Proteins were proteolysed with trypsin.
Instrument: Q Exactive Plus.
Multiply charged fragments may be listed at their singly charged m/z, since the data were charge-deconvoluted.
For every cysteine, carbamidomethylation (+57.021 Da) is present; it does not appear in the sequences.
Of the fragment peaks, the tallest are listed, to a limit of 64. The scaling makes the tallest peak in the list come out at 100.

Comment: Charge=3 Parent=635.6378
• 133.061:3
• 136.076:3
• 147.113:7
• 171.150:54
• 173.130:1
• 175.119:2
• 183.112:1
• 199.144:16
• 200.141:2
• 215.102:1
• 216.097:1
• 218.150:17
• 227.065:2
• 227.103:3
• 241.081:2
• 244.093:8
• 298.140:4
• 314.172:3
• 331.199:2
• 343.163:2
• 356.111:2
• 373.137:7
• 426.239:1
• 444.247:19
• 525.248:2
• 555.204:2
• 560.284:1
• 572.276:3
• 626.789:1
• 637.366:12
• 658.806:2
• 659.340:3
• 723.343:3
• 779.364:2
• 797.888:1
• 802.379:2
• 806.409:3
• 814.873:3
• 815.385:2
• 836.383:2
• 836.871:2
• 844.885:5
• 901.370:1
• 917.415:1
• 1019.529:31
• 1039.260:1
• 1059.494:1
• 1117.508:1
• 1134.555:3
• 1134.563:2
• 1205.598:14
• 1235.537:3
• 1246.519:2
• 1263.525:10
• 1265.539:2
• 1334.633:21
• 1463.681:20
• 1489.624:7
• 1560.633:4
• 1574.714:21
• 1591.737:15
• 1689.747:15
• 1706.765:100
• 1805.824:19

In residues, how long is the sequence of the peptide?
A total of 17 residues.

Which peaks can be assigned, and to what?
ion	m/z
y_1	147.113
y_2	218.150
y_4	444.247
y_6	659.340
y_7	806.409
y_9	1019.529
y_10	1134.555
y_11	1205.598
y_12	1334.633
y_13	1463.681
y_14	1591.737
y_15	1706.765
y_16	1805.824
b_2	199.144
b_3	314.172
y_2-18	200.141
y_4-18	426.239
y_13-18^2+	723.343
y_14-17	1574.714
y_15-17	1689.747
y_15-18^2+	844.885
a_2	171.150
int(VD)	215.102
int(NT)	216.097
int(PE)	227.103
int(DQ)	244.093
int(PEA)	298.140
int(VDQ)	343.163
int(DQE)	373.137

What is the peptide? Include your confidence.
VVDQEEADGRFNTPEAK, 99%

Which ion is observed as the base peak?
m/z 1706.765 is y_15: the last 15 residues (DQEEADGRFNTPEAK), charge 1+.

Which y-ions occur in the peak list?
y1, y2, y4, y6, y7, y9, y10, y11, y12, y13, y14, y15 and y16.

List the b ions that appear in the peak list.
b2 and b3.